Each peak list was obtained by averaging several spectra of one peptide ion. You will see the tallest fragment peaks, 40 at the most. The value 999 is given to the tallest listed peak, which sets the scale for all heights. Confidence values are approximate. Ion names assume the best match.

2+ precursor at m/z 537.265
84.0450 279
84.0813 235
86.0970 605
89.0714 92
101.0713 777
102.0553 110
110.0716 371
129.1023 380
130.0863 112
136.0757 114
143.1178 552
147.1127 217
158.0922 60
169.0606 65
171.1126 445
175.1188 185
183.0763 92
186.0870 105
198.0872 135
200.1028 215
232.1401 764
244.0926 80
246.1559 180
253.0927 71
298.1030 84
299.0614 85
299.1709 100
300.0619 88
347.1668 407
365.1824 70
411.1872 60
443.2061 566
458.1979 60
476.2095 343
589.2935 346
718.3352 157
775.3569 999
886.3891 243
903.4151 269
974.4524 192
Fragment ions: 175.1188 (y1), 232.1401 (y2), 347.1668 (y3), 476.2095 (y4), 589.2935 (y5), 718.3352 (y6), 775.3569 (y7), 903.4151 (y8), 974.4524 (y9), 171.1126 (b2), 299.1709 (b3), 158.0922 (y1-NH3), 458.1979 (y4-H2O), 886.3891 (y8-NH3), 443.2061 (y8-H2O^2), 143.1178 (a2), 186.0870 (QG internal), 200.1028 (AQ internal), 84.0450 (E-H2O immonium), 86.0970 (L/I immonium), 101.0713 (Q immonium), 102.0553 (E immonium)
ID: VAQGELEN(deam)GR - 0.99
Modified residues: deamidation on N8; Chemical formula: C43H72N14O18; Calculated monoisotopic mass: 1072.5149 Da; Matched intensity: 75%; Protein match: Aminopeptidase N (pepN, P04825); Residues: 162-171

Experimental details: Source species: Escherichia coli. Spectra were acquired by HCD fragmentation.